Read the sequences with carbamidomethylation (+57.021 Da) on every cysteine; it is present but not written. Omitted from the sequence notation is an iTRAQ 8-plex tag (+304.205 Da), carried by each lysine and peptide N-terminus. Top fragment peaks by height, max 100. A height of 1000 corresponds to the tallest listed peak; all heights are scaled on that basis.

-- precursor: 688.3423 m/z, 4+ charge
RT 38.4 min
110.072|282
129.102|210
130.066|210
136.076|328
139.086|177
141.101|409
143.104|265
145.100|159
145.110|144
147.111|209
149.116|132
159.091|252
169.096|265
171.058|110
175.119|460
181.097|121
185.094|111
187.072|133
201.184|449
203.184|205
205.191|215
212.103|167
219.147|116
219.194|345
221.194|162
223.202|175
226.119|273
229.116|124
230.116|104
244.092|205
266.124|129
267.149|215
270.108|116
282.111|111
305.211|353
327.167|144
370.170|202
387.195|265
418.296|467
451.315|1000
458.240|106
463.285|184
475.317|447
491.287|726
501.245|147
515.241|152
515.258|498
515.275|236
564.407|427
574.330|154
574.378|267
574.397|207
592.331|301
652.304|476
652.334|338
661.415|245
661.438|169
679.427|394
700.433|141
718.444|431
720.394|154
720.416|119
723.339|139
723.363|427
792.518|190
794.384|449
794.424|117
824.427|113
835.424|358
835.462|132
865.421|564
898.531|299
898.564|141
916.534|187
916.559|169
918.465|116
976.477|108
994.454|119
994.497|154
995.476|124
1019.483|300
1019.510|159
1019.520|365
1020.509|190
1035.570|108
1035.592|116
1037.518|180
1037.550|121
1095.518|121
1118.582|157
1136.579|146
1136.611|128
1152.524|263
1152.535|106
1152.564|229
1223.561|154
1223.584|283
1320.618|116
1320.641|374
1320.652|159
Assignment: WTQDTTVFFPAGTEAAAHGAPDR
Reliability: 99%
Alternatives: nothing close
Formula: C116[13C]7H180N33[15N]O38 | Calculated mass: 2749.3403 Da | Precursor error: -0.1 ppm | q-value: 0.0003 | Observed mass: 2749.340 Da | Residues whose order the peaks leave open: P21-D22
Fragment ions: {"110.072": "imm H", "159.091": "imm W", "175.119": "y1", "185.094": "y3-H2O 2+", "226.119": "internal PAG", "266.124": "internal AHG", "305.211": "whole tag", "327.167": "internal PAGT", "370.170": "y3-NH3", "387.195": "y3", "458.240": "y4", "463.285": "a1", "491.287": "b1", "515.258": "y5", "574.330": "b2-H2O", "592.331": "b2", "652.304": "y6", "720.394": "b3", "723.363": "y7", "794.384": "y8", "835.424": "b4", "865.421": "y9", "918.465": "b5-H2O", "976.477": "y10-H2O", "994.454": "y10", "1019.510": "b6-H2O", "1020.509": "b6-NH3", "1037.518": "b6", "1095.518": "y11", "1118.582": "b7-H2O", "1136.579": "b7", "1152.535": "y12", "1223.584": "y13", "1320.618": "y14"}

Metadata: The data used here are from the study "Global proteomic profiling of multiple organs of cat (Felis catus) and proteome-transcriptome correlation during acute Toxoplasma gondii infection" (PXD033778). This sample is of Felis catus origin. Sample conditions: time: 7 days post-infection. The sample was digested using trypsin. Instrument = TripleTOF 5600.